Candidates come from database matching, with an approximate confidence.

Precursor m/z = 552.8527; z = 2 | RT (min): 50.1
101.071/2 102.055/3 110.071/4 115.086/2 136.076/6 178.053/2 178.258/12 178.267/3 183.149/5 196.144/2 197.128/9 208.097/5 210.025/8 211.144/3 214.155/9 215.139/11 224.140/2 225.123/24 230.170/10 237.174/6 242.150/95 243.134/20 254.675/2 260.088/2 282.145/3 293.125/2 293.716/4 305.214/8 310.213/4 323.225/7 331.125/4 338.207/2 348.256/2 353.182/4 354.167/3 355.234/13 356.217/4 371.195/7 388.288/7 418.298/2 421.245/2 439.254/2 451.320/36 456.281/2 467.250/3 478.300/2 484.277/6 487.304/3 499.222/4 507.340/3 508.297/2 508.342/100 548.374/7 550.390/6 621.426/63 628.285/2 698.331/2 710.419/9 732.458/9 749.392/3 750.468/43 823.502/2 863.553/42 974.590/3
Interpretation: LQIELGK(+304.21), probability 65% or LQIEIGK(+304.21), probability 30%
Neutral mass: 1103.691 Da
Labelled peaks for the first candidate:
- y2, 508.342
- b2, 242.150
- y3, 621.426
- y4, 750.468
- y5, 863.553
- y1, 451.320
- b2-NH3, 225.123
- internal IE, 243.134
- b3, 355.234
- internal IE-CO, 215.139
- y4-H2O, 732.458
- a2, 214.155
- whole tag, 305.214
- internal QIE, 371.195
- b4, 484.277
- internal IEL, 356.217
- internal QIE-H2O, 353.182
- y6-NH3, 974.590
- imm. E, 102.055
- b4-NH3, 467.250
- y6-H2O++, 487.304
- a4, 456.281
- b2-H2O, 224.140
- imm. Q, 101.071
- b3-NH3, 338.207

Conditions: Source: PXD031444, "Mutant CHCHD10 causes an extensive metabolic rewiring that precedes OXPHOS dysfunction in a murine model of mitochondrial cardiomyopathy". The biological source of the sample is Mus musculus. Sample details: material: heart. The peptides result from digestion with trypsin. Fragmentation was carried out by HCD, with Orbitrap Fusion Lumos as the instrument.